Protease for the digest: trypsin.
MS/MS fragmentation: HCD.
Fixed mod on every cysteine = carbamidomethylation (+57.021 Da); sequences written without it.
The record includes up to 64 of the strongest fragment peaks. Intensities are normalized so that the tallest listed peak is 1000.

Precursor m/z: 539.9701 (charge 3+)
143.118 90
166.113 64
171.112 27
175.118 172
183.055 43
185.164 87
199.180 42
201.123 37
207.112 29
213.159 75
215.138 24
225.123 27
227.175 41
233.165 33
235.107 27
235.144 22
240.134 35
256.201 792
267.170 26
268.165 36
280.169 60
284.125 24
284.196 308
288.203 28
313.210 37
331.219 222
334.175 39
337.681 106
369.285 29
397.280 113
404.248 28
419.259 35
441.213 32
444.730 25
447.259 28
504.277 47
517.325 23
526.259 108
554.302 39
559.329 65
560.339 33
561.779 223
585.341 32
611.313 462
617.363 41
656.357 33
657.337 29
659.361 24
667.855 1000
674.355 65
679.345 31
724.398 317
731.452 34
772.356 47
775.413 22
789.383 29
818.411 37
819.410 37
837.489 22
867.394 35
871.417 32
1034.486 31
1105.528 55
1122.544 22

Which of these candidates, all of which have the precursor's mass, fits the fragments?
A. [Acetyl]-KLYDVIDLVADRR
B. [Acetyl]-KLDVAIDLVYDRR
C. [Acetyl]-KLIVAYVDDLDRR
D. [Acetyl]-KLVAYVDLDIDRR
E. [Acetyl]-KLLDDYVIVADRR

It is C, [Acetyl]-KLIVAYVDDLDRR.

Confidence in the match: 99%
Peak assignments: 667.855 = y11²⁺, 256.201 = a2, 611.313 = y10²⁺, 724.398 = y12²⁺, 284.196 = b2, 561.779 = y9²⁺, 331.219 = y2, 175.118 = y1, 397.280 = b3, 526.259 = y8²⁺, 337.681 = y5²⁺, 143.118 = a1, 185.164 = IV-CO internal, 213.159 = IV internal, 674.355 = y5, 559.329 = y4, 166.113 = y2²⁺, 280.169 = y4²⁺, 1105.528 = y9-NH3, 772.356 = y6-NH3, 199.180 = LI-CO internal, 227.175 = LI internal, 334.175 = VAY internal, 313.210 = y2-H2O, 871.417 = y7-NH3, 1034.486 = y8-NH3, 369.285 = a3, 789.383 = y6, 207.112 = AY-CO internal, 447.259 = IVAY internal, 171.112 = b1, 235.107 = AY internal, 267.170 = b2-NH3, 444.730 = y7²⁺, 1122.544 = y9